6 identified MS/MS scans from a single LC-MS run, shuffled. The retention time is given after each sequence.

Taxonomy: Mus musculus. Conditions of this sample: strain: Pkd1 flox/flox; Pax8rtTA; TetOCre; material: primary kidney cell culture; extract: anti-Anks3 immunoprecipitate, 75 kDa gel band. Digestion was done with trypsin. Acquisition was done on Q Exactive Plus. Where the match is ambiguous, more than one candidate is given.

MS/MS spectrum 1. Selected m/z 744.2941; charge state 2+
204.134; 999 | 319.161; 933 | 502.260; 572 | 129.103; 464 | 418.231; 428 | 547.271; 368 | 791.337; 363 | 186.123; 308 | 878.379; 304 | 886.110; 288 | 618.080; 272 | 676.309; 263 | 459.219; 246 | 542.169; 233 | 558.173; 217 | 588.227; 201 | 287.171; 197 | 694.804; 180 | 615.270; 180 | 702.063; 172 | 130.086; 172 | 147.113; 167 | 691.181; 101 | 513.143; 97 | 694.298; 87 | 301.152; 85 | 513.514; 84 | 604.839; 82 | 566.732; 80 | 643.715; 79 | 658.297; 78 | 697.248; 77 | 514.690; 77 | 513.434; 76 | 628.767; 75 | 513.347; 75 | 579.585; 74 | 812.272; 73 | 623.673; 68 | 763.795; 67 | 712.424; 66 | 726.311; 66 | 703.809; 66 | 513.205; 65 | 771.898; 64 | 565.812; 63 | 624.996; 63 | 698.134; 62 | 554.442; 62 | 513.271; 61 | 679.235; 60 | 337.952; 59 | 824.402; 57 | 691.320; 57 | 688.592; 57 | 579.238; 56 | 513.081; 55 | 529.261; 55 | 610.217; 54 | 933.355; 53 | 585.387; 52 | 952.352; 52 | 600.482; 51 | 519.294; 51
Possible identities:
1. KGTGDC[Trioxidation]SDEEVDGK (90%)
Assignments: y1 147.113, y2 204.134, y3 319.161, y4 418.231, y5 547.271, y6 676.309, y7 791.337, y8 878.379, b2 186.123, b3 287.171, b5 459.219, b6 610.217, b7 697.248, b8 812.272, y1-H2O 129.103, y1-NH3 130.086, y3-H2O 301.152, y5-H2O 529.261, y6-H2O 658.297, b7-H2O 679.235
Recorded at 23.5 min

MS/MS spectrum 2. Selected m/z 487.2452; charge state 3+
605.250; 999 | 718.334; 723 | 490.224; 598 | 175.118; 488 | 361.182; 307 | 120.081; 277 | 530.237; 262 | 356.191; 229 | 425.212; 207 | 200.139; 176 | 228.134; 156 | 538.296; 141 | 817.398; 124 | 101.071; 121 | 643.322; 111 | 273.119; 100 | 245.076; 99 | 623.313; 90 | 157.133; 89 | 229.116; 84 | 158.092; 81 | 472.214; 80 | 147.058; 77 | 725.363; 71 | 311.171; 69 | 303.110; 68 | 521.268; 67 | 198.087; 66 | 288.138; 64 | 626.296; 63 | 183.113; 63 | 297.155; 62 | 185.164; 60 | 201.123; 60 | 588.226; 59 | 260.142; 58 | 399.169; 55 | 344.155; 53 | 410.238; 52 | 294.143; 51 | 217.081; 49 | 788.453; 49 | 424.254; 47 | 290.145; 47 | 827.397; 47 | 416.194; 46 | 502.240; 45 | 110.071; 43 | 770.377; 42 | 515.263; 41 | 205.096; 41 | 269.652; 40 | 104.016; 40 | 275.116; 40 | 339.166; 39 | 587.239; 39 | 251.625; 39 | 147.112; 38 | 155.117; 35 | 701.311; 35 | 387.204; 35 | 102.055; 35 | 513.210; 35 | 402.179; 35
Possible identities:
1. NLQC[Propionamide]LVIDEADR (90%)
Assignments: y1 175.118, y2 290.145, y3 361.182, y4 490.224, y5 605.250, y6 718.334, y7 817.398, b2 228.134, b3 356.191, b4 530.237, b5 643.322, y1-NH3 158.092, y2-NH3 273.119, y3-NH3 344.155, y4-H2O 472.214, y5-H2O 587.239, y5-NH3 588.226, y6-NH3 701.311, b3-NH3 339.166, b4-NH3 513.210, b5-NH3 626.296, b6-NH3 725.363, a2 200.139, a4 502.240, internal ID-CO 201.123, internal DE-CO 217.081, internal ID 229.116, internal DE 245.076, internal C[Propionamide]L-CO 260.142, internal QC[Propionamide]-CO 275.116, internal C[Propionamide]L 288.138, internal QC[Propionamide] 303.110, internal C[Propionamide]LV 387.204, internal LQC[Propionamide] 416.194, internal QC[Propionamide]LV 515.263, imm Q 101.071, imm E 102.055
Recorded at 97.2 min

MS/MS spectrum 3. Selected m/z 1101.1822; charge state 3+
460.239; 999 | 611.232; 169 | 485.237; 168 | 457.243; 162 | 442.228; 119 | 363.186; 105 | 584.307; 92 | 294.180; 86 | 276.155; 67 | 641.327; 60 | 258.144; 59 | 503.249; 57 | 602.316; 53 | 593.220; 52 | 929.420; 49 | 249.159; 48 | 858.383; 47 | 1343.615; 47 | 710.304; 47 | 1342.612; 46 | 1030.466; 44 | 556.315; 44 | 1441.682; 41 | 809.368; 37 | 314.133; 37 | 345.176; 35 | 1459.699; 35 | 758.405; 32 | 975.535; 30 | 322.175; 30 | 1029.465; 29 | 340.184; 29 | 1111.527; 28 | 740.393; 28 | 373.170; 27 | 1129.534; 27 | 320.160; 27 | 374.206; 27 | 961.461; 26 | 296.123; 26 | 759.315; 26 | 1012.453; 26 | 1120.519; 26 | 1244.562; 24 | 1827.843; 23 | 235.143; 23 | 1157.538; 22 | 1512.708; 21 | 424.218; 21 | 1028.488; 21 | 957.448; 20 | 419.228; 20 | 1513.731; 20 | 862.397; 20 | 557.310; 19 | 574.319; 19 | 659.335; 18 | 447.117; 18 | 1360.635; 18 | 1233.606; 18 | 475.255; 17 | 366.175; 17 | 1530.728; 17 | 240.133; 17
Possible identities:
1. EPLYVGVDDDKEVATVDGLEQGYVVC[Trioxidation]PSEK (90%)
Assignments: y2 276.155, y3 363.186, y4 460.239, y5 611.232, y6 710.304, y7 809.368, y21++ 1157.538, b3 340.184, b4 503.249, b5 602.316, b6 659.335, b7 758.405, b12 1360.635, b13 1459.699, b14 1530.728, y2-H2O 258.144, y3-H2O 345.176, y4-H2O 442.228, y5-H2O 593.220, b3-H2O 322.175, b4-H2O 485.237, b5-H2O 584.307, b6-H2O 641.327, b7-H2O 740.393, b12-H2O 1342.612, b13-H2O 1441.682, b14-H2O 1512.708, b17-H2O 1827.843, a4 475.255, a5 574.319, internal PSE-H2O 296.123, internal PSE 314.133, internal YVG 320.160, internal DKE 373.170, internal PLY 374.206, internal YVGV 419.228, b12-H2O isotope 1343.615
Recorded at 129.1 min

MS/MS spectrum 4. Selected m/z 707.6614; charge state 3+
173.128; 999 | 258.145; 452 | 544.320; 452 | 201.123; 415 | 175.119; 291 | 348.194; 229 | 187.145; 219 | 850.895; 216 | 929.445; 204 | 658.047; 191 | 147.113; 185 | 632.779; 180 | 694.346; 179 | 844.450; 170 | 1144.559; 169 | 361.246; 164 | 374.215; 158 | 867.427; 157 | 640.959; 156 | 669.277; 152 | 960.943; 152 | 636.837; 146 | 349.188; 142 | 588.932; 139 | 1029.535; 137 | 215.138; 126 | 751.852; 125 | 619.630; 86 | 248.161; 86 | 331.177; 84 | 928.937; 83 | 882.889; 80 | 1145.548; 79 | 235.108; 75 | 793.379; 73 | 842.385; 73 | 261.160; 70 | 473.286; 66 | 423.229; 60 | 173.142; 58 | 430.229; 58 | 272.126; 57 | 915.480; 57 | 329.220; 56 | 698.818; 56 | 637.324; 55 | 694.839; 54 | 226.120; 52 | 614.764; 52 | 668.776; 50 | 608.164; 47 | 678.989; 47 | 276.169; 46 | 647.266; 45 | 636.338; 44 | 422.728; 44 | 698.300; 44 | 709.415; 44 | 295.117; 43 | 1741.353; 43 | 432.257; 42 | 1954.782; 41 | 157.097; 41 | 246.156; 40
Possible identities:
1. SLGVDM[Oxidation]DDKN[Deamidated]NAHYAVQAR (95%)
2. SLGVDM[Oxidation]DDKNN[Deamidated]AHYAVQAR (5%)
Assignments, assuming the first: y1 175.119, y2 246.156, y3 374.215, y4 473.286, y5 544.320, y7 844.450, y7++ 422.728, y8 915.480, y9 1029.535, y10 1144.559, y11++ 636.837, y12++ 694.346, y13++ 751.852, y15++ 882.889, y17++ 960.943, y17+++ 640.959, b2 201.123, b3 258.145, y15-CH4SO++ 850.895, y17-CH4SO++ 928.937, a2 173.128, internal GV 157.097, internal YA 235.108, internal GVD 272.126
Recorded at 51.1 min

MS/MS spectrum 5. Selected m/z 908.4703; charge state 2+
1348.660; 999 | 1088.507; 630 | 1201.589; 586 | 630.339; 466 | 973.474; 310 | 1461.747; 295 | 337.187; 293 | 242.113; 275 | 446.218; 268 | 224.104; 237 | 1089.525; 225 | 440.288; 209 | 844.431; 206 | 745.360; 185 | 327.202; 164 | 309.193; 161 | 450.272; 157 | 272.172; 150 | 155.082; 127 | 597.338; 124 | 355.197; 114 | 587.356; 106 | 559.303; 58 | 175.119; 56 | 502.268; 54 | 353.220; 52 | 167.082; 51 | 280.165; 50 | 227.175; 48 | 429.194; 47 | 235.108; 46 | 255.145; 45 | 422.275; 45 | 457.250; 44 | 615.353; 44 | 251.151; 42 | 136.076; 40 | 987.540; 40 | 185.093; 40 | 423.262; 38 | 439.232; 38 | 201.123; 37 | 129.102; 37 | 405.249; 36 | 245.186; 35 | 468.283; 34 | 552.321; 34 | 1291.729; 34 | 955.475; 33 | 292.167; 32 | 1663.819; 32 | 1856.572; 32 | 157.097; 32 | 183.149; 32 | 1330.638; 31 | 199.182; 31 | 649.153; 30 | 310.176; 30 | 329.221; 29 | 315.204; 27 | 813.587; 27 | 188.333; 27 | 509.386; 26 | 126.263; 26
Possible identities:
1. GPSLLFLDEVDALC[Propionamide]PR (90%)
Assignments: y1 175.119, y2 272.172, y3 446.218, y4 559.303, y5 630.339, y6 745.360, y7 844.431, y8 973.474, y9 1088.507, y10 1201.589, y11 1348.660, y12 1461.747, b2 155.082, b3 242.113, b4 355.197, b5 468.283, b6 615.353, y2-NH3 255.145, y3-NH3 429.194, y8-H2O 955.475, y11-H2O 1330.638, b3-H2O 224.104, b4-H2O 337.187, b5-H2O 450.272, b6-H2O 597.338, a4 327.202, a5 440.288, a6 587.356, internal PS-CO 157.097, internal PS-H2O 167.082, internal PS 185.093, internal LL-CO 199.182, internal SL 201.123, internal LL 227.175
Recorded at 157.5 min

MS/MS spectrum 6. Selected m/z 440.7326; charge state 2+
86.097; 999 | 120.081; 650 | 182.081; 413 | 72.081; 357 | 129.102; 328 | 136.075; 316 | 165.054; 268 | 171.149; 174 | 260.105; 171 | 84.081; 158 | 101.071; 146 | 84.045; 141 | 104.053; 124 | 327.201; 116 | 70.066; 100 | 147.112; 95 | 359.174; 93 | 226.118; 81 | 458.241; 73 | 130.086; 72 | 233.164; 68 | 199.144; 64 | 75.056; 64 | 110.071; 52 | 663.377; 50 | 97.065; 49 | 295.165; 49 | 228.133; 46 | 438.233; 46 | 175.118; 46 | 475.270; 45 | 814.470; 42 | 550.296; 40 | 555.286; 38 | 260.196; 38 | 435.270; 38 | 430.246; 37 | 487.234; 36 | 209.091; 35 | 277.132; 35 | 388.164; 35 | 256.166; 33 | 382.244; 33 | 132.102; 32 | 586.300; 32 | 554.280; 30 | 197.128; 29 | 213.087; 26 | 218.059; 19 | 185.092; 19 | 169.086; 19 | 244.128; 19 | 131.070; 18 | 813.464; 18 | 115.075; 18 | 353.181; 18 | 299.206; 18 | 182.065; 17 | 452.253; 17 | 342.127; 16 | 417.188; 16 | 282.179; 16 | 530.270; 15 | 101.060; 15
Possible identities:
1. VVGAMQLY (99%)
Assignments: y1 182.081, y2 295.165, b2 199.144, b3 256.166, b4 327.201, b5 458.241, b6 586.300, a2 171.149, a4 299.206, a5 430.246, internal VGA 228.133, internal MQ 260.105, internal VGAM 359.174, internal GAMQ 388.164, imm V 72.081, imm Q-NH3 84.045, imm L/I 86.097, imm Q 101.071, imm M 104.053, imm Y 136.075
Recorded at 97.0 min